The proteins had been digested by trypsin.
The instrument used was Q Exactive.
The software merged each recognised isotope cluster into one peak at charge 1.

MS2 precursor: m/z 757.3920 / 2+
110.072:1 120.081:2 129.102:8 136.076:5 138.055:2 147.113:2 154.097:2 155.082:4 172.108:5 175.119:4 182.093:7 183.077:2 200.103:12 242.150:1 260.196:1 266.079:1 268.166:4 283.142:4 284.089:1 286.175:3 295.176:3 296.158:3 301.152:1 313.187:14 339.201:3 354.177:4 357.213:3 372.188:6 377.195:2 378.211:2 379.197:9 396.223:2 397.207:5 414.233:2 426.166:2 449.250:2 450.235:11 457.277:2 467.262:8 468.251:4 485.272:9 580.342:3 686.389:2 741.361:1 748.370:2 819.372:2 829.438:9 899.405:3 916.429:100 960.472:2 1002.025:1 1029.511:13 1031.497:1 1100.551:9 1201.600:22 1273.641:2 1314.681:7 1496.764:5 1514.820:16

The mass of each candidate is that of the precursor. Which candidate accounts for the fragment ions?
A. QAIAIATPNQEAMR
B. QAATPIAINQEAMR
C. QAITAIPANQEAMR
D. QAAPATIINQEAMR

Answer: C, QAITAIPANQEAMR. Ion types: b and y; matched: 6 for A, 5 for B, 12 for C and 4 for D.

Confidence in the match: 0.99
Annotation:
- a2, 172.108
- y1, 175.119
- b2-18, 182.093
- b2-17, 183.077
- b2, 200.103
- int AIT-18, 268.166
- int PAN, 283.142
- int AIT, 286.175
- b3-18, 295.176
- b3-17, 296.158
- b3, 313.187
- int AITA, 357.213
- y3, 377.195
- b4-18, 396.223
- b4-17, 397.207
- b4, 414.233
- a5, 457.277
- b5-18, 467.262
- b5-17, 468.251
- b5, 485.272
- b6-18, 580.342
- y7, 819.372
- y8-17, 899.405
- y8, 916.429
- y9, 1029.511
- y10, 1100.551
- y11, 1201.600
- y12, 1314.681